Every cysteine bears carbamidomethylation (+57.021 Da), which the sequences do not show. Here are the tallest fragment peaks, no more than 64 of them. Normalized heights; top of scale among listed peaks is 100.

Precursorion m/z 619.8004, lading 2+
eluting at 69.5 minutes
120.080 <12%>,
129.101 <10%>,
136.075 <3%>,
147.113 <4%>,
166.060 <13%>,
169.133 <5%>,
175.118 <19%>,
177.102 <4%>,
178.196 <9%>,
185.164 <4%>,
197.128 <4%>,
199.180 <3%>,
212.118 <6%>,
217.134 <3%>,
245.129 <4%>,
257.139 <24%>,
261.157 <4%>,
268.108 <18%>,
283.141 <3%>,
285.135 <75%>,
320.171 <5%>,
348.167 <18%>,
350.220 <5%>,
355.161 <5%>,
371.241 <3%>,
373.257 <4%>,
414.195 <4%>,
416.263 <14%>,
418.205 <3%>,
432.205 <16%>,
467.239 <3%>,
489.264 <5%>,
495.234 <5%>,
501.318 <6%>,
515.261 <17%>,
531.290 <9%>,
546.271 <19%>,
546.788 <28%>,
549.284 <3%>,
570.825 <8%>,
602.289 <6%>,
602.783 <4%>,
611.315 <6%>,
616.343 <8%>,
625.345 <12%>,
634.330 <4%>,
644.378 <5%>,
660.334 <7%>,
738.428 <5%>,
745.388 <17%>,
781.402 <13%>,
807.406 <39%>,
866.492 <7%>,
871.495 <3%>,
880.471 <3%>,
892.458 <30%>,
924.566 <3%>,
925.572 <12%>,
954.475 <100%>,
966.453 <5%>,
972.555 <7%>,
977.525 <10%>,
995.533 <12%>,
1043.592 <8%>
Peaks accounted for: 120.080 immonium F | 175.118 y1 | 257.139 a2 | 285.135 b2 | 414.195 b3-H2O | 416.263 y3 | 432.205 b3 | 531.290 y4 | 546.271 y8^2+ | 660.334 y5 | 807.406 y6 | 954.475 y7
Best candidate: FHFFEDQLR [firm]
Molecular formula: C59H79N15O15 | Calculated mass: 1237.5880 Da | Explained intensity: 46% | Protein match: OCIA domain-containing protein 2 (OCIAD2, Q56VL3) | Taxon: Homo sapiens | Precursor neutral mass: 1237.586 Da
Probably co-isolated: VLHMVGDKPVFSFQPR (3+, m/z 619.66): 350.220 b3 | 634.330 y5 | 781.402 y6 | 880.471 b8 | 977.525 b9

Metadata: This sample is of Homo sapiens origin. Sample details: material: retinal pigment epithelium, organelle-enriched fraction; clinical group: no AMD (Minnesota Grading System stage 1). The enzyme used for digestion was trypsin. The mass spectrometer was Orbitrap Fusion Lumos.